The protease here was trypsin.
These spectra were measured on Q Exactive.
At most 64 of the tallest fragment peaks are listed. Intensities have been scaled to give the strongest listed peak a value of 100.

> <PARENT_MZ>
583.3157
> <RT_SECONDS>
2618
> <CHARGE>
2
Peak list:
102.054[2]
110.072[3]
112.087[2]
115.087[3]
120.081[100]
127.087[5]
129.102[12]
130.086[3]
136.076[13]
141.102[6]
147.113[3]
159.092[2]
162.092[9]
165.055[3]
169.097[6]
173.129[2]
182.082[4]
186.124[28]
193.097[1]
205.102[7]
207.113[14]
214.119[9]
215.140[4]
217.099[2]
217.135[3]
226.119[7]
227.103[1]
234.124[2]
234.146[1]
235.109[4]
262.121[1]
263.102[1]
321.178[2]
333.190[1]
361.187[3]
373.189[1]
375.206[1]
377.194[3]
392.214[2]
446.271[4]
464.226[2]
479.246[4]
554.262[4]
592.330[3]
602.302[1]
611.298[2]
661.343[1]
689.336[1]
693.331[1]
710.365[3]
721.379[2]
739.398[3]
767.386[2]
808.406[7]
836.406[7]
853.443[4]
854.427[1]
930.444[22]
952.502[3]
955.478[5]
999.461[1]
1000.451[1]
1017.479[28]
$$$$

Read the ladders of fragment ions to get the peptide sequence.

The neutral mass calculated from the precursor m/z 583.3157 and charge 2+ is 1164.617 Da.

y series, C-terminal residue first, counted from water plus a proton (19.018):
y1 147.113: +128.095 = K
y2 234.146: +87.033 = S
y3 321.178: +87.032 = S
y4 392.214: +71.036 = A
y5 479.246: +87.032 = S
y6 592.330: +113.084 = L/I
y7 739.398: +147.068 = F
y8 853.443: +114.045 = N
y9 952.502: +99.059 = V
From: last y ion; to: whole peptide (MH+); difference: 213.12 = a gap that could be G + R, or N + V

What the steps support is <gap 213.12>VNFLSASSK; they leave the rest open. Each L may be isoleucine.

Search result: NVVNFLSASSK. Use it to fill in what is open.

Gap 213.12 -> NV (213.111)
Total: 1164.614 Da calculated, 1164.617 Da from the precursor.

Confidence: 0.99
Identified fragments:
120.081 → imm F
129.102 → y1-H2O
130.086 → y1-NH3
147.113 → y1
186.124 → a2
214.119 → b2
234.124 → internal NF-CO
234.146 → y2
262.121 → internal NF
321.178 → y3
361.187 → internal VNF
375.206 → internal NFL
392.214 → y4
479.246 → y5
592.330 → y6
739.398 → y7
836.406 → y8-NH3
853.443 → y8
952.502 → y9